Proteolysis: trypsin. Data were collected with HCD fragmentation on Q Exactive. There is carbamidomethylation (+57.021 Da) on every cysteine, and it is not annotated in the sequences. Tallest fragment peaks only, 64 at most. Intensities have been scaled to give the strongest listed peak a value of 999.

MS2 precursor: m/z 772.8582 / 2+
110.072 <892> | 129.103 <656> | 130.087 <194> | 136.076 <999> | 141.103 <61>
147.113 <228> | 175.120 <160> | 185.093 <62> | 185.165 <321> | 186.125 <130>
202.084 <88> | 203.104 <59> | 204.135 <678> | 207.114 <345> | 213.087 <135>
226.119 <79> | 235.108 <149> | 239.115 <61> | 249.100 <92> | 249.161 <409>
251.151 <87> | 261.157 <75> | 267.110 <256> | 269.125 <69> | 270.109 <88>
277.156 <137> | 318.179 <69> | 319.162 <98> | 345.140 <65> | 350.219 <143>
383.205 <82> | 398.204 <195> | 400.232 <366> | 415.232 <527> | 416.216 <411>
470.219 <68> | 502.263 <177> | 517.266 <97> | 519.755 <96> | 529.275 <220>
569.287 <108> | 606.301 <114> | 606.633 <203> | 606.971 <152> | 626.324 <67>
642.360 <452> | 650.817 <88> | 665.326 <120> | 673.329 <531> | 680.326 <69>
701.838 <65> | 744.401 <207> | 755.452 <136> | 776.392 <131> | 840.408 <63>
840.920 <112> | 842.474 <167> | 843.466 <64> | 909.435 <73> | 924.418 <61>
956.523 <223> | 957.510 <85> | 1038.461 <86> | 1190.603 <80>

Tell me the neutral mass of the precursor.
Subtract 1.00728 from the m/z and multiply the result by 2: 1543.702 Da.

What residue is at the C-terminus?
Lysine, written K.

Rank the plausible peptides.
LYTENMQYSPGNK
Match probability: 0.99

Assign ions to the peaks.
y1-H2O+ 129.103, y1-NH3+ 130.087, Imm-Y 136.076, y1+ 147.113, a2+ 249.161, y2+ 261.157, internal-PGN 269.125, b2+ 277.156, y3+ 318.179, internal-TEN 345.140, y4-NH3+ 398.204, y4+ 415.232, y5+ 502.263, y6+ 665.326, y8+ 924.418, y9+ 1038.461

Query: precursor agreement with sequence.
Calculated m/z: 772.8561; error: +2.7 ppm.

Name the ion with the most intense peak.
The ion at m/z 136.076 is Imm-Y, corresponding to the immonium ion of tyrosine.

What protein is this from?
Organic solvent tolerance-like N-terminal domain-containing protein (KsCSTR_19320, A0A2C9CC92, Kuenenia stuttgartiensis), residues 152 to 164 (not unique: other genes encoding it, 1).

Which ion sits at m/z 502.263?
m/z 502.263 is due to y5+, that is, the last 5 residues (SPGNK), charge 1+.